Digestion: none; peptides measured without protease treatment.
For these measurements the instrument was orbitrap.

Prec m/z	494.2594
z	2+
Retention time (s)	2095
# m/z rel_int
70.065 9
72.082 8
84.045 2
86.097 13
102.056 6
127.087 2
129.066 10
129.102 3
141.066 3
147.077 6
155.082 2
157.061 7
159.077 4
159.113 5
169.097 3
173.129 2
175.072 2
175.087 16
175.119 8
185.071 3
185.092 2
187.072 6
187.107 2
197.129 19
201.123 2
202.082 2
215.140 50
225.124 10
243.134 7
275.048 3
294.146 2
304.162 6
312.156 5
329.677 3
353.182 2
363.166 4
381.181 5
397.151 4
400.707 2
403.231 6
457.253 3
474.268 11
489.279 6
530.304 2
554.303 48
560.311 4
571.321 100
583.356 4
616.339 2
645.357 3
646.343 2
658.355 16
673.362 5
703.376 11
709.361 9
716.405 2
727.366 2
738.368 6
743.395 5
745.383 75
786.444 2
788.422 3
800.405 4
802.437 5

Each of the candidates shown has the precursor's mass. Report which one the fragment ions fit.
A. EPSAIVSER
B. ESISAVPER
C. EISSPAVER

Option C. The b and y ion matches total 2 for A, 5 for B and 9 for C.

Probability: 99%
Annotated peaks: 70.065 [imm P] | 72.082 [imm V] | 84.045 [imm E-H2O] | 86.097 [imm L/I] | 102.056 [a1] | 147.077 [SS-CO internal] | 157.061 [SS-H2O internal] | 169.097 [PA internal] | 173.129 [IS-CO internal] | 175.072 [SS internal] | 175.119 [y1] | 185.092 [SP internal] | 201.123 [IS internal] | 215.140 [a2] | 225.124 [b2-H2O] | 243.134 [b2] | 304.162 [y2] | 312.156 [b3-H2O] | 329.677 [y6^2] | 403.231 [y3] | 474.268 [y4] | 571.321 [y5] | 658.355 [y6] | 745.383 [y7]